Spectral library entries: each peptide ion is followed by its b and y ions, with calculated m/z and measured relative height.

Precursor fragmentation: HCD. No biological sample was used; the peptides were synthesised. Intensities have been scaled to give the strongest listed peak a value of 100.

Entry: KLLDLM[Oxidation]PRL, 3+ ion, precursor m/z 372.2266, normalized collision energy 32
132.102 2 y1
193.132 4 y3^2
242.186 3 b2
266.649 1 y4^2
288.203 4 y2
355.270 10 b3
385.256 100 y3
470.297 23 b4
532.291 7 y4
583.381 21 b5

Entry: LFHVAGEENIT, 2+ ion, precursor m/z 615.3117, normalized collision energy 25
120.066 7 y1
233.150 7 y2
261.160 1 b2
347.193 1 y3
377.698 1 b7^2
398.219 6 b3
442.219 4 b8^2
476.235 2 y4
485.235 4 y9^2
497.287 6 b4
499.241 46 b9^2
555.783 16 b10^2
568.324 7 b5
625.346 2 b6
662.299 1 y6
733.336 1 y7
754.388 10 b7
832.405 1 y8
883.431 15 b8
969.464 5 y9
997.474 100 b9
1110.558 8 b10

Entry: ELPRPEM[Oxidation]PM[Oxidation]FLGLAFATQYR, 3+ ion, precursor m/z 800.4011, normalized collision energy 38
175.119 21 y1
243.134 12 b2
338.182 8 y2
435.213 5 b7^2
466.241 7 y3
483.739 4 b8^2
496.288 9 b4
557.257 8 b9^2
567.289 20 y4
630.791 5 b10^2
638.326 35 y5
715.844 2 b12^2
722.383 25 b6
785.394 58 y6
839.410 2 y14^2
856.431 64 y7
869.419 48 b7
969.515 20 y8
1026.537 100 y9
1113.507 9 b9
1139.621 20 y10
1260.575 2 b10
1286.689 12 y11

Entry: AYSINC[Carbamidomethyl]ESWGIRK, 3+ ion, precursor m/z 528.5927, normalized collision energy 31
147.113 6 y1
235.108 17 b2
303.214 7 y2
322.140 4 b3
373.719 2 y6^2
416.298 3 y3
473.319 19 y4
518.256 11 y8^2
575.277 54 y9^2
631.819 17 y10^2
659.399 14 y5
675.335 100 y11^2
746.431 24 y6
756.867 10 y12^2
875.473 16 y7
1035.504 17 y8
1149.547 24 y9

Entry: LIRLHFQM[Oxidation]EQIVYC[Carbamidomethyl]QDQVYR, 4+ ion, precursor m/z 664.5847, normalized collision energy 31
175.119 8 y1
338.182 11 y2
383.277 3 b3
395.546 1 b9^3
437.251 9 y3
438.233 4 b10^3
454.777 3 b7^2
484.716 6 y7^2
496.361 1 b4
528.295 8 b8^2
565.309 17 y4
592.816 19 b9^2
633.419 5 b5
656.845 100 b10^2
680.336 23 y5
713.387 60 b11^2
762.921 29 b12^2
780.488 6 b6
808.395 28 y6
810.388 2 y18^3
844.453 4 b13^2
908.547 4 b7
968.425 21 y7
1131.489 28 y8
1230.557 2 y9
1312.683 1 b10

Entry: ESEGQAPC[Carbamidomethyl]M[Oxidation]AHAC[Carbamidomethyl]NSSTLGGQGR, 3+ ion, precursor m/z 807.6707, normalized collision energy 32
175.119 2 y1
217.082 8 b2
232.140 2 y2
346.124 3 b3
360.199 1 y3
403.146 2 b4
417.220 4 y4
474.242 18 y5
531.205 3 b5
587.326 7 y6
602.242 5 b6
672.807 9 y13^2
688.374 8 y7
708.326 4 y14^2
775.406 8 y8
781.844 6 y15^2
861.859 9 y16^2
910.385 100 y17^2
945.904 36 y18^2
976.481 7 y10
1009.933 2 y19^2
1038.444 13 y20^2
1136.511 15 y11
1207.548 20 y12
1344.607 10 y13
1415.644 4 y14

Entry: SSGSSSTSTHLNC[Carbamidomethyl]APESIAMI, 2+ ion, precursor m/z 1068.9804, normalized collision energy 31
132.102 4 y1
175.071 9 b2
232.093 3 b3
263.142 45 y2
319.125 9 b4
334.180 8 y3
406.157 5 b5
447.264 2 y4
493.189 1 b6
573.755 3 b12^2
594.237 2 b7
653.770 7 b13^2
681.269 4 b8
689.289 15 b14^2
737.815 7 b15^2
760.391 18 y7
782.316 2 b9
802.336 16 b16^2
845.852 16 b17^2
902.394 9 b18^2
919.375 15 b10
937.913 7 b19^2
1032.459 22 b11
1105.502 1 y10
1146.502 26 b12
1306.533 27 b13
1377.570 100 b14
1474.623 1 b15
1543.724 1 y14
1603.665 8 b16
1644.772 2 y15
1690.697 6 b17
1803.781 3 b18